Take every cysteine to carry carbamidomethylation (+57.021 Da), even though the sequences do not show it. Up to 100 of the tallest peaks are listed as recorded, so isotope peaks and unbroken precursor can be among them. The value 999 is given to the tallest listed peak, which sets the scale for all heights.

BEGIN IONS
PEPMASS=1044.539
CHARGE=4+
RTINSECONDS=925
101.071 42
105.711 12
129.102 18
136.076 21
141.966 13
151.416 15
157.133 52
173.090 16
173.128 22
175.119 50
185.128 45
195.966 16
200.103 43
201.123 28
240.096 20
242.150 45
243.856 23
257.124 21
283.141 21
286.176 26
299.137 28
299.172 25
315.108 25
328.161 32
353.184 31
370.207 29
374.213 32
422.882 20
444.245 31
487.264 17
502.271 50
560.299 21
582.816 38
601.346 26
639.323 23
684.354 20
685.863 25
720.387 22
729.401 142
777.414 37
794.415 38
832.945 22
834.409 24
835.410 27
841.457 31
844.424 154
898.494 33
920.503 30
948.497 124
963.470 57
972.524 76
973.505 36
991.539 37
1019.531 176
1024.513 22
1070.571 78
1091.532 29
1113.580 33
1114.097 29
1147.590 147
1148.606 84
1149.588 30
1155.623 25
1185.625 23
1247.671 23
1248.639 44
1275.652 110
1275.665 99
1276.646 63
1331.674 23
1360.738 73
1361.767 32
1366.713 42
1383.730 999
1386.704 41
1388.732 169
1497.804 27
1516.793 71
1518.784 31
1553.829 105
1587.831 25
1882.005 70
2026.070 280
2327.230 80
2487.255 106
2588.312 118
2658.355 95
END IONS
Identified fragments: 175.119 y1 +R, 374.213 y3 +QA, 502.271 y4 +Q, 601.346 y5 +V, 729.401 y6 +Q, 844.424 y7 +D, 972.524 y8 +K, 1185.625 y10 +NV, 1383.730 y12 +PT, 1553.829 y14 +GL, 777.414 y14^2+, 841.457 y15^2+ +Q, 1882.005 y17 +SI, 2026.070 y19 +GS, 1113.580 y21^2+ +SL, 2327.230 y22 +T, 2487.255 y23 +C, 2588.312 y24 +T, 185.128 b2 +AL, 286.176 b3 +T, 720.387 b6 +MFR, 835.410 b7 +D, 948.497 b8 +I, 1019.531 b9 +A, 1147.590 b10 +Q, 1275.652 b11 +Q, 1388.732 b12 +L, 1516.793 b13 +Q, 1587.831 b14 +A, 794.415 b14^2+, 1149.588 b32^3+, 1366.713 y12-17, 832.945 y15-17^2+, 685.863 b12-18^2+, 157.133 a2, 920.503 a8, 991.539 a9, 1360.738 a12, 173.090 int(AT), 173.128 int(SL-28), 200.103 int(AQ), 201.123 int(SL), 242.150 int(QL), 257.124 int(QQ), 299.172 int(IQG), 328.161 int(AQQ), 370.207 int(QQL), 101.071 immonium Q, 1276.646 b11 iso1
Likeliest peptide: ALTMFRDIAQQLQATCTSLGSSIQGLPTNVKDQVQQAR, confident, 99%
Modifications: only the fixed ones | Chemical formula: C176H296N54O59S2 | Explained intensity: 77% | Bonds covered: 27 of 37 | Order not fixed by the main ion series: A1-L2, M4-R6, S18-L19, G20-S21, S22-I23, G25-L26, P27-T28, N29-V30, Q36-A37

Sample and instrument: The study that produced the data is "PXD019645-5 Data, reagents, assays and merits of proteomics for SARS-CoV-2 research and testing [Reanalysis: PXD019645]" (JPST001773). The protein sample was treated with trypsin for digestion. Mass spectrometer: Orbitrap Fusion Lumos.